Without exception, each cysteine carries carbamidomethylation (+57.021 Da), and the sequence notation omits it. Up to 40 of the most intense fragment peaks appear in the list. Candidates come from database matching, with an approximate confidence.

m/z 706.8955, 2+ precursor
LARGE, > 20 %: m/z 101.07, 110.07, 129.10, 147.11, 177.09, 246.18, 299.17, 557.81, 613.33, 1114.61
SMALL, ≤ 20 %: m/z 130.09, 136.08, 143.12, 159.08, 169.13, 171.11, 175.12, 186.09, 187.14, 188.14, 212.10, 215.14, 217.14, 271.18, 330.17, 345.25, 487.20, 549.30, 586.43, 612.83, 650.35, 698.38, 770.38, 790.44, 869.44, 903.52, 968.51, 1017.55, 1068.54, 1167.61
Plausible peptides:
#1 LGQPNSDDKIVVK, 99%
Mods: none
Mass error: +6.6 ppm
Share of listed intensity explained: 75%
Bonds covered: 9 of 12
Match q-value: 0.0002
Taxon: Nematostella vectensis
Neutral mass: 1411.776 Da
Residues whose order the peaks leave open: S6-D8, K9-I10
Fragment ions:
ion	m/z
y10	1114.61
imm(Q)	101.07
y10^2	557.81
b3	299.17
y1	147.11
y2	246.18
y1-18	129.10
y11-17^2	613.33
b2	171.11
y1-17	130.09
y11-18^2	612.83
a3	271.18
y9	1017.55
y3	345.25
int(PN)	212.10
b11	1167.61
p-17^2	698.38
y5	586.43
y8	903.52
int(GQ)	186.09
y10-17^2	549.30
b10	1068.54
y12^2	650.35
a2	143.12

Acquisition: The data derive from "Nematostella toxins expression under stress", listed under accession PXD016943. The analysed material came from Nematostella vectensis. The study asks how abiotic stress affects venom (toxin) production in the sea anemone Nematostella vectensis from populations along a latitudinal cline. For proteomics, female polyps from a Massachusetts and a North Carolina population were exposed to a combined stress (heat, salinity, UV) or kept at control conditions, and their proteomes were compared by label-free quantification, with control and stress samples run in pairs and technical triplicates. The sample: material: whole polyps (3 females pooled); strain: North Carolina population; treatment: control (20 °C, normal conditions). The peptides come from proteins digested with trypsin. Peptides were fragmented with HCD and the spectra were recorded on Q Exactive.